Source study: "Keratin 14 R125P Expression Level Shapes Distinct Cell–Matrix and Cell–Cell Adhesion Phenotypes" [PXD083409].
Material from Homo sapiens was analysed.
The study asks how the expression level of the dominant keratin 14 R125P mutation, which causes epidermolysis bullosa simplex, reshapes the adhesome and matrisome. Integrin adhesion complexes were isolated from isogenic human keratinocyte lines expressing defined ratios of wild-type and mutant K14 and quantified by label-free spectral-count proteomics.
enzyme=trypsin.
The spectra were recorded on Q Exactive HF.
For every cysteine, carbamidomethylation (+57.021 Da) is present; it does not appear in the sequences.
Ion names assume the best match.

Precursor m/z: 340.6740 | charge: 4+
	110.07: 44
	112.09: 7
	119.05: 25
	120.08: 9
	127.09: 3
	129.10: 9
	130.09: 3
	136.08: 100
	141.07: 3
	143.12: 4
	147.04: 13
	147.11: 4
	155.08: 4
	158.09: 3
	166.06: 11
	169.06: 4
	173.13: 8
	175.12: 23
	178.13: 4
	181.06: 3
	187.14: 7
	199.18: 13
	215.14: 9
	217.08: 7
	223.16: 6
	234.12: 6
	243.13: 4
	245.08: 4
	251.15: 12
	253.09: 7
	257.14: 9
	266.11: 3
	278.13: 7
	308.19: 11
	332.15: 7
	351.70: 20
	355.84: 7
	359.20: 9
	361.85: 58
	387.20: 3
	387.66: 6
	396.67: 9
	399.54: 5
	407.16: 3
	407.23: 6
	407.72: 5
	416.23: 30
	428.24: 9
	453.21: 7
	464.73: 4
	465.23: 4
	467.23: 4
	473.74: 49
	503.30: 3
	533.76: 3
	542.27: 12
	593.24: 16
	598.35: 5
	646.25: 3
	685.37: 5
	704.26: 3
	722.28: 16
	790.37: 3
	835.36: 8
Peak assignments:
* 175.12 = y1
* 308.19 = y5²⁺
* 351.70 = y6²⁺
* 416.23 = y7²⁺
* 473.74 = y8²⁺
* 542.27 = y9²⁺
* 361.85 = y9³⁺
* 399.54 = y10³⁺
* 158.09 = y1-NH3
* 428.24 = y3-NH3
* 598.35 = y5-NH3
* 685.37 = y6-NH3
* 464.73 = y8-H2O²⁺
* 465.23 = y8-NH3²⁺
* 533.76 = y9-NH3²⁺
* 217.08 = int. ES
* 223.16 = int. LH-CO
* 245.08 = int. DE
* 251.15 = int. LH
* 253.09 = int. HD
* 110.07 = Imm-H
* 112.09 = Imm-R-NH3
* 136.08 = Imm-Y
Proposed peptide: YLHDESGLNRR
Certainty: 0.99
PTMs: none; Chemical formula: C57H90N20O19; Mass error: -1.6 ppm; Bonds covered: 7 of 10; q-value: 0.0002; Source protein: Septin-2 (SEPTIN2, Q15019); Precursor neutral mass: 1358.667 Da; Residues the ladder does not order: G7-R10